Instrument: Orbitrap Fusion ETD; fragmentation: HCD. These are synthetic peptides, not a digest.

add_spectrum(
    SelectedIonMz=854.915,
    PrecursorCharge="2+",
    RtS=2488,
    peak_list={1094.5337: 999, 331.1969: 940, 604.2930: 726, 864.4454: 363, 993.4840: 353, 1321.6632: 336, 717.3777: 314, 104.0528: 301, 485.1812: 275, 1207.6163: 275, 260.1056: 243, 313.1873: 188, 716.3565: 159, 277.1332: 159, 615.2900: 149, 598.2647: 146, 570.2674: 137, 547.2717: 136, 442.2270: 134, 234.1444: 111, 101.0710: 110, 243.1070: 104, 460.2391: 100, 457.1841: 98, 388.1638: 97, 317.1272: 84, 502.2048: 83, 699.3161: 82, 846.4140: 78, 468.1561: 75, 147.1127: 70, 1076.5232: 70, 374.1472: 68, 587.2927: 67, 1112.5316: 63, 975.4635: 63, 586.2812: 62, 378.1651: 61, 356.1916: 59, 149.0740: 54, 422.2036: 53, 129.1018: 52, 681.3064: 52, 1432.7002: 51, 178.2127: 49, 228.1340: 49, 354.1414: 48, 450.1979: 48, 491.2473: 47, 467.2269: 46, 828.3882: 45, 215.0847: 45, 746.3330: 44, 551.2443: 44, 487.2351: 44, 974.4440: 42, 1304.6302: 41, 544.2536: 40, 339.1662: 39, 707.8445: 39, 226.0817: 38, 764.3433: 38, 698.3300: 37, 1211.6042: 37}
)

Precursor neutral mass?
Applying (m/z − 1.00728) × 2 yields 1707.815 Da.

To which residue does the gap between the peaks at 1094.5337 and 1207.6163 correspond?
Subtraction gives 113.0826, which matches the residue mass of leucine or isoleucine (L/I) (113.0841).

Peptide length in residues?
It has 16 residues.

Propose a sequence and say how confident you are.
AGMQNLTEFIGSEPSK - 99%

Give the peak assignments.
101.07 [a2+], 104.05 [imm M], 129.10 [y1-H2O+], 147.11 [y1+], 228.13 [int NL], 234.14 [y2+], 243.11 [int QN], 260.11 [b3+], 313.19 [y3-H2O+], 317.13 [int GMQ], 331.20 [y3+], 356.19 [int QNL], 374.15 [int MQN], 378.17 [int TEF], 388.16 [b4+], 442.23 [y4-H2O+], 460.24 [y4+], 485.18 [b5-NH3+], 487.24 [int MQNL], 491.25 [int LTEF], 502.20 [b5+], 547.27 [y5+], 586.28 [y6-H2O+], 587.29 [a6+], 598.26 [b6-NH3+], 604.29 [y6+], 615.29 [b6+], 698.33 [b7-H2O+], 699.32 [b7-NH3+], 717.38 [y7+], 864.45 [y8+], 974.44 [b9-H2O+], 993.48 [y9+], 1076.52 [y10-H2O+], 1094.53 [y10+], 1207.62 [y11+], 1304.63 [y12-NH3+], 1321.66 [y12+], 1432.70 [y13-NH3+]